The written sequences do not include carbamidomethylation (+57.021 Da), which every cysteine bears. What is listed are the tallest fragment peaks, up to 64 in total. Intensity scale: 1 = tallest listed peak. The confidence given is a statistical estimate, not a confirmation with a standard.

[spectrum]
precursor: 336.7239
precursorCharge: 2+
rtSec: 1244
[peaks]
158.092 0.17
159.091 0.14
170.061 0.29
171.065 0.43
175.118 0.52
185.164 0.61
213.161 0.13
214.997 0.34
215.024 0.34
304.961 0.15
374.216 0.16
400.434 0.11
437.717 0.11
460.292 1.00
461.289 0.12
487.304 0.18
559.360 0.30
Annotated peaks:
460.292,y5
559.360,y6
213.161,b2
185.164,a2
Proposed peptides:
1. IVGAKGK | fairly confident
PTMs: none; Formula: C30H57N9O8; Precursor mass error: +0.4 ppm; Intensity explained: 40%; From protein: Thioredoxin (trxA, P9WG67); Residues: 95-101; Organism: Mycobacterium tuberculosis

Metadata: The specimen is from Mycobacterium tuberculosis. Sample conditions: material: cells; medium: Middlebrook 7H9 with OADC; extract: whole-cell lysate, in-gel trypsin digest. Protease: trypsin. Tandem mass spectra were obtained on Q Exactive.